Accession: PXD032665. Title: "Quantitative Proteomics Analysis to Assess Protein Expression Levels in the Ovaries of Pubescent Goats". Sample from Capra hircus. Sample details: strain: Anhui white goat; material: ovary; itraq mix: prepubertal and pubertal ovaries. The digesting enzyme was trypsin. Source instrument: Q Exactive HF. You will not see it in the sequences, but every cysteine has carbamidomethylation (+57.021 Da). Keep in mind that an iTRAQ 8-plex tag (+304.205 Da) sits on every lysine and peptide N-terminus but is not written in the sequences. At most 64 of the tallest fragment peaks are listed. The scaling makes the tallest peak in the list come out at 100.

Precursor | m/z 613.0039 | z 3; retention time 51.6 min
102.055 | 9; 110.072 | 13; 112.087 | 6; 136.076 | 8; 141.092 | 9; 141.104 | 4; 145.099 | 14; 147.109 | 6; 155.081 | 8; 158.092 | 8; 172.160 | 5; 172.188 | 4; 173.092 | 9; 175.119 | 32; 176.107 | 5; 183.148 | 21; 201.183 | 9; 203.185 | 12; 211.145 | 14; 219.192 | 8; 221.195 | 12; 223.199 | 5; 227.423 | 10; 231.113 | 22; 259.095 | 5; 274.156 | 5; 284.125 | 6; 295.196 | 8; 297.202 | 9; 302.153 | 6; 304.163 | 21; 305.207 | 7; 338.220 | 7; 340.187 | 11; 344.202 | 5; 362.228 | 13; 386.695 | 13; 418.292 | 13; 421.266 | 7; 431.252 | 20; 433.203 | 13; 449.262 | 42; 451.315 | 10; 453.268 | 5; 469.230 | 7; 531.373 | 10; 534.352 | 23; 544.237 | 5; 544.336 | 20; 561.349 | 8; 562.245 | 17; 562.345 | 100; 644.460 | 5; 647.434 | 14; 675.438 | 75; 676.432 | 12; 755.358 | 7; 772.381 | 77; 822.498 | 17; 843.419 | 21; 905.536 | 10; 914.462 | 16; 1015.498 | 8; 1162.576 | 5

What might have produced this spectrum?
GSLLFTAAPLEEER (confidence 99%)

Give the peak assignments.
562.345 is b3; 772.381 is y6; 675.438 is b4; 449.262 is b2; 175.119 is y1; 534.352 is a3; 304.163 is y2; 843.419 is y7; 183.148 is internal PL-28; 431.252 is b2-18; 544.336 is b3-18; 562.245 is y4; 822.498 is b5; 914.462 is y8; 647.434 is a4; 211.145 is internal PL; 433.203 is y3; 386.695 is y6(2+); 362.228 is b1; 340.187 is internal PLE; 905.536 is b6-18; 102.055 is imm E; 173.092 is internal TA; 155.081 is internal TA-18; 158.092 is y1-17; 1015.498 is y9; 421.266 is a2; 469.230 is internal PLEE; 755.358 is y6-17; 112.087 is imm R-17; 1162.576 is y10; 544.237 is y4-18

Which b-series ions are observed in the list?
b1, b2, b3, b4 and b5.

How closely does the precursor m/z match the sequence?
m/z (calc) = 613.0051; error = -2.0 ppm.

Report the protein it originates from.
Biliverdin reductase A (A0A8C2QR99), residues 168 to 181 (shared; other genes: 4).

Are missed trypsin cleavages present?
No site was missed.